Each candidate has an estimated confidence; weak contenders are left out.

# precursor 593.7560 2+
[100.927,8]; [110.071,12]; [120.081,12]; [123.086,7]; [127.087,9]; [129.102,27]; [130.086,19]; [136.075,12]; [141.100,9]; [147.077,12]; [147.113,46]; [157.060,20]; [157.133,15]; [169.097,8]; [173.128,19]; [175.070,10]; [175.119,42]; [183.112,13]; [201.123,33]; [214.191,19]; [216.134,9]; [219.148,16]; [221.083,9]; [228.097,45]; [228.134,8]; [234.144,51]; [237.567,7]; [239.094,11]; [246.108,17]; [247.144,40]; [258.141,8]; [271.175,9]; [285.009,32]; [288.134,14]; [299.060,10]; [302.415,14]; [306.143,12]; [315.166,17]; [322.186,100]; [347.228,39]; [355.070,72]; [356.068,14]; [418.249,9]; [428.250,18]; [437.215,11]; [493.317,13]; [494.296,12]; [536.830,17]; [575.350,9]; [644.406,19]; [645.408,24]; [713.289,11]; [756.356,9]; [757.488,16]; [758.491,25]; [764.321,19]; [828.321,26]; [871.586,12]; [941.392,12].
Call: SSALDM[Oxidation]EN[Deamidated]FR
Conf.: 99%
Elemental formula: C48H75N13O20S | Monoisotopic mass: 1185.4972 Da | Mass error: +0.2 ppm | Bond coverage: 7 of 9 | Source protein: Inter-alpha-trypsin inhibitor heavy chain H2 (ITIH2, P19823) | Observed mass: 1185.497 Da | Residues the ladder does not order: M6-E7
Matched peaks: imm F at 120.081, a2 at 147.077, b2-H2O at 157.060, b2 at 175.070, y1 at 175.119, b3-H2O at 228.097, b3 at 246.108, y2 at 322.186, y3 at 437.215, y5 at 713.289, y6-CH4SO at 764.321, y6 at 828.321, y7 at 941.392

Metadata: Organism: Homo sapiens. Peptides were generated by digestion with trypsin. Fragmentation was carried out by HCD, with Q Exactive HF-X as the instrument.